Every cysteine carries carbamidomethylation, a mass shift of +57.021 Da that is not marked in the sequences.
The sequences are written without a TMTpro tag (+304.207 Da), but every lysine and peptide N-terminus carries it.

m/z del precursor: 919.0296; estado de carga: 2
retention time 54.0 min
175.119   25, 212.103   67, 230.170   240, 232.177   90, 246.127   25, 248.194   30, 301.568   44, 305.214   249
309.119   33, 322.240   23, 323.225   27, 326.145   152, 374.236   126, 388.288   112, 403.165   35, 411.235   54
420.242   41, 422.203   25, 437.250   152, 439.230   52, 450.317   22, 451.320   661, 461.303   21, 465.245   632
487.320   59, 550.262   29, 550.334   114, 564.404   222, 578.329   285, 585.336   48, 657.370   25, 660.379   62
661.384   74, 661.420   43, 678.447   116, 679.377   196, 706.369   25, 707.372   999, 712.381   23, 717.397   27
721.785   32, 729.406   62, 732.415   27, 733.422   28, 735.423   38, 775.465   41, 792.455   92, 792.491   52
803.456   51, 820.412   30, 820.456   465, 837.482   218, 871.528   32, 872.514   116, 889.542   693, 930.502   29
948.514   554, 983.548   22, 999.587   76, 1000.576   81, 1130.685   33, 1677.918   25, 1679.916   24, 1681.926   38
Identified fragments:
internal PN 212.10
whole tag 305.21
internal PNN 326.15
a1 437.25
internal PNNL 439.23
y1 451.32
b1 465.25
a2 550.33
y2 564.40
b2 578.33
y3-NH3 661.42
y3 678.45
a3 679.38
b3 707.37
y4-NH3 775.47
a4 792.46
y4 792.49
b4 820.46
y5-NH3 872.51
y5 889.54
b5-H2O 930.50
b5 948.51
y6-NH3 1000.58
y7 1130.69
ID: CLELQPNNLK
Confidence: confident, 99%
Modified residues: only the fixed ones | Formula: C68[13C]14H139N17[15N]4O23S | Theoretical neutral mass: 1836.0424 Da | Precursor mass error: +1.2 ppm | Bond coverage: 9 of 9 | Protein: PEX5-related protein (Pex5l, Q925N3) | Organism: Rattus norvegicus | Observed mass: 1836.045 Da

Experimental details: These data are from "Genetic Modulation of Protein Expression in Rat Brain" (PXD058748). The sample originates from Rattus norvegicus. Recorded for this sample: material: whole brain. Protein cleavage by trypsin. Data were collected with HCD fragmentation on Orbitrap Fusion.